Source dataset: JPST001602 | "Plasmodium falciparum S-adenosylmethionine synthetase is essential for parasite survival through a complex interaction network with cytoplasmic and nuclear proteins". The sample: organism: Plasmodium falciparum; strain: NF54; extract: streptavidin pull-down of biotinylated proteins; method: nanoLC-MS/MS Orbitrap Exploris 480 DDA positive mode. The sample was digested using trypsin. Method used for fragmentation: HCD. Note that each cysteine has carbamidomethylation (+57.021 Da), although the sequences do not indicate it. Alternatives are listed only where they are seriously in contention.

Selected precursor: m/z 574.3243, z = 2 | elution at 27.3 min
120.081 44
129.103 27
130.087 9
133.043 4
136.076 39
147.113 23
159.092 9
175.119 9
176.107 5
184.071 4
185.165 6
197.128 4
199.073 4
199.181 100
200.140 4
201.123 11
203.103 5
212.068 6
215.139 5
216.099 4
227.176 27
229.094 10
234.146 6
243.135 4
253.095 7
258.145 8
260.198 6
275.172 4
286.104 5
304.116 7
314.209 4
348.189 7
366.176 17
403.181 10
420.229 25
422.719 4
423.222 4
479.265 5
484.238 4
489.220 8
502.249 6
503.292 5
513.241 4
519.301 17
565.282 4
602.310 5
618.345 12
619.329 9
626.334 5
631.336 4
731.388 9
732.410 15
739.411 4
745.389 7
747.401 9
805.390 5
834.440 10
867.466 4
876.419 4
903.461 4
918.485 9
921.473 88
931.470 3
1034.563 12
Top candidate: IISSEVVCLK, secure
Precursor mass error: +1.9 ppm
Explained intensity: 53%
Observed mass: 1146.634 Da
Fragment annotation: 147.113 is y1 | 260.198 is y2 | 420.229 is y3 | 519.301 is y4 | 747.401 is y6 | 834.440 is y7 | 921.473 is y8 | 1034.563 is y9 | 227.176 is b2 | 314.209 is b3 | 129.103 is y1-H2O | 130.087 is y1-NH3 | 903.461 is y8-H2O | 199.181 is a2 | 201.123 is int IS | 286.104 is int SSE-H2O | 304.116 is int SSE | 403.181 is int SSEV | 133.043 is imm(C(cam))